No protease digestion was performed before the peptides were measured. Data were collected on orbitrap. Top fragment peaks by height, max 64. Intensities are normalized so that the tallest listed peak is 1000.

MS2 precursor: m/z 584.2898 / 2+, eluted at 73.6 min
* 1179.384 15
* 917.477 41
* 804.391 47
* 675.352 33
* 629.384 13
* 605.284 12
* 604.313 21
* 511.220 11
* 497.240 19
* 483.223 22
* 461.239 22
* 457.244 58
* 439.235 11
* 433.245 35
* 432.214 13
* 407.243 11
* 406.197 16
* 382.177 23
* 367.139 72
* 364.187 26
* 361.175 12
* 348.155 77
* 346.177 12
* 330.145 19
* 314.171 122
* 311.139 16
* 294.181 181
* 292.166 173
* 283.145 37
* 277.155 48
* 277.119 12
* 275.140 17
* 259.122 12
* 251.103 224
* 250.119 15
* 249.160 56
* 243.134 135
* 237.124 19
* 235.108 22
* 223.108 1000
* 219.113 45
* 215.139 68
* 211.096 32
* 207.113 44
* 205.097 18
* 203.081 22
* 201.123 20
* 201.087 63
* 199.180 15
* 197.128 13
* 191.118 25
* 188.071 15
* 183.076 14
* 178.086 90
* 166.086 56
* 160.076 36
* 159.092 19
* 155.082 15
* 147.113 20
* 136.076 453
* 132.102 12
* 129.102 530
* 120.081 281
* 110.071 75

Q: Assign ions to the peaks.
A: 166.086 -> y(1)+ +F; 294.181 -> y(2)+ +K; 457.244 -> y(3)+ +Y; 604.313 -> y(4)+ +F; 675.352 -> y(5)+ +A; 804.391 -> y(6)+ +E; 917.477 -> y(7)+ +L; 251.103 -> b(2)+ +SY; 364.187 -> b(3)+ +L; 277.155 -> y(2)-NH3+; 439.235 -> y(3)-H2O+; 346.177 -> b(3)-H2O+; 223.108 -> a(2)+; 183.076 -> int EA-H2O; 191.118 -> int AF-CO; 201.087 -> int EA; 215.139 -> int LE-CO; 219.113 -> int AF; 243.134 -> int LE; 283.145 -> int FY-CO; 292.166 -> int YK; 311.139 -> int FY; 314.171 -> int LEA; 330.145 -> int EAF-H2O; 348.155 -> int EAF; 382.177 -> int AFY; 406.197 -> int YLE; 461.239 -> int LEAF; 511.220 -> int EAFY; 120.081 -> Imm-F; 136.076 -> Imm-Y

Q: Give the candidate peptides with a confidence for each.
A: SYLEAFYKF
ID confidence: 99%